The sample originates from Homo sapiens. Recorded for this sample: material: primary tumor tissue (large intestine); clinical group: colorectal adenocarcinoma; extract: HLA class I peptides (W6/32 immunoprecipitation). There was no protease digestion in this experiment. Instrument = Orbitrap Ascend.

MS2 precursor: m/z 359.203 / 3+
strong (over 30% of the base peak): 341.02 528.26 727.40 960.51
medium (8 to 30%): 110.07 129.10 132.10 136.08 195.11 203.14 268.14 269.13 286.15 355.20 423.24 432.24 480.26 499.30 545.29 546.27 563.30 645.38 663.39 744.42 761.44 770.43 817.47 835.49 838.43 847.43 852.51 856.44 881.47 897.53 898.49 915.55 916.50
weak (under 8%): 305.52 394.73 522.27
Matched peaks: 132.10 (y1) | 203.14 (y2) | 286.15 (b2) | 546.27 (b4) | 268.14 (b2-H2O) | 269.13 (b2-NH3) | 528.26 (b4-H2O) | 727.40 (b6-H2O) | 856.44 (b7-NH3)
Proposed peptide: ERIM[Oxidation]KAQAL
Probability: 0.99
Runners-up: none in contention
Mods: oxidation on M4
Formula: C45H82N14O14S
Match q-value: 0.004
Precursor neutral mass: 1074.587 Da
Order not fixed by the main ion series: E1-R2, I3-M4, K5-Q7